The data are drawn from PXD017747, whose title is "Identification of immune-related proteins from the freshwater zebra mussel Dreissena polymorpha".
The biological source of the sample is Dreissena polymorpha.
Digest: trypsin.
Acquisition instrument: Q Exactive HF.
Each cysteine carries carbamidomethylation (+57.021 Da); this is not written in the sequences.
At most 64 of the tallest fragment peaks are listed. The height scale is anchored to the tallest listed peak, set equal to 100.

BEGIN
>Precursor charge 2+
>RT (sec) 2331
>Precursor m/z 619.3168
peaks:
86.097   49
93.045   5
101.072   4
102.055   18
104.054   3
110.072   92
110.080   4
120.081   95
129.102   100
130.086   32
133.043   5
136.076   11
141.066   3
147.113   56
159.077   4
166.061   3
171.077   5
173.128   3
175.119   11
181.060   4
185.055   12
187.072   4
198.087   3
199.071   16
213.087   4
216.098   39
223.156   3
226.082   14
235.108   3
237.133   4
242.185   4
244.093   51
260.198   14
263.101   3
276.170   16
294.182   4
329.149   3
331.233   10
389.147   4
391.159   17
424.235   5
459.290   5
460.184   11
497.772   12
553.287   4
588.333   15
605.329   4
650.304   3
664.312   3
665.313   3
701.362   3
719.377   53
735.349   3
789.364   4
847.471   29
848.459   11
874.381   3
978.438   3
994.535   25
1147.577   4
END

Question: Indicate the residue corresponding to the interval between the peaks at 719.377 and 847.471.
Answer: The peaks are 128.094 apart, matching lysine (K) with residue mass 128.095.

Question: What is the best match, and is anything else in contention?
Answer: NEFKMEQALK
Confidence in the match: 99%
Could also be: none

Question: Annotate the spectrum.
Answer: immonium L/I (86.10); immonium Q (101.07); immonium E (102.06); immonium M (104.05); immonium F (120.08); y1-H2O (129.10); y1-NH3 (130.09); y1 (147.11); a2 (216.10); b2-H2O (226.08); y2-H2O (242.19); b2 (244.09); y2 (260.20); internal FK (276.17); y3 (331.23); internal MEQ (389.15); b3 (391.16); y7^2 (424.24); y4 (459.29); internal MEQA (460.18); y8^2 (497.77); y9-H2O^2 (553.29); y5 (588.33); b5 (650.30); y6-H2O (701.36); y6 (719.38); y7 (847.47); b8 (978.44); y8 (994.54)

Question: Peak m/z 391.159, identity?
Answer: For m/z 391.159, the assignment is b3: the first 3 residues (NEF), charge 1+.

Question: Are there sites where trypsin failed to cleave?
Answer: 1, after K4.